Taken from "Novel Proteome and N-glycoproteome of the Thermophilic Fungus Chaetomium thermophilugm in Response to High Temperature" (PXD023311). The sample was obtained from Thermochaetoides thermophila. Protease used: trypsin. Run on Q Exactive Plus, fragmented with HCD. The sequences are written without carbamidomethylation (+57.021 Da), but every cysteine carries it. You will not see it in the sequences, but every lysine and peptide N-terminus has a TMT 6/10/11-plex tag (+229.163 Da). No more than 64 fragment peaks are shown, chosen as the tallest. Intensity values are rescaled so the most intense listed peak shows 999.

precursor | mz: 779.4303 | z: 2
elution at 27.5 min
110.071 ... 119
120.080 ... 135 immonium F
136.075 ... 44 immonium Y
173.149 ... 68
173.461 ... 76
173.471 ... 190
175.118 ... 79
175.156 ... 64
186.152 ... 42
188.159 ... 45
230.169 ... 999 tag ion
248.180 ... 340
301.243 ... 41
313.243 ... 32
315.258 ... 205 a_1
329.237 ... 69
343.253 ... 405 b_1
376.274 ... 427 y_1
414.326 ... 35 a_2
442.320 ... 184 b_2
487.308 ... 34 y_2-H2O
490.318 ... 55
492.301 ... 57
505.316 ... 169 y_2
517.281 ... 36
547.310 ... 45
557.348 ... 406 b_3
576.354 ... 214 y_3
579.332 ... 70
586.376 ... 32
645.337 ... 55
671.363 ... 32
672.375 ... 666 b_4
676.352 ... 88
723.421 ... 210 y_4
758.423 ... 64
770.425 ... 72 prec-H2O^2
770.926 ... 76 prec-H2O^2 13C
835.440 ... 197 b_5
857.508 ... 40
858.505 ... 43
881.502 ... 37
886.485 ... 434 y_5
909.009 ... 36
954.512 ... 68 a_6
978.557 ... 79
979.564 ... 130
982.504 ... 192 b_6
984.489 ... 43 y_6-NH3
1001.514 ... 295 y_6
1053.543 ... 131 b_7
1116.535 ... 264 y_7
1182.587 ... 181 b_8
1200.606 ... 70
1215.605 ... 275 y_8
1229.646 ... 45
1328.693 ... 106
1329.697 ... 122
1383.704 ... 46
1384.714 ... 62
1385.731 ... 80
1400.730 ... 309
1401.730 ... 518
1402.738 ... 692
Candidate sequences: {"LVDDYFAEK": "very high, 99%"}
Intensity explained: 61%
Cleavages seen: 8 of 8
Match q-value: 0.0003
Species: Chaetomium thermophilum
Neutral mass: 1556.846 Da
Order not shown by the fragments: none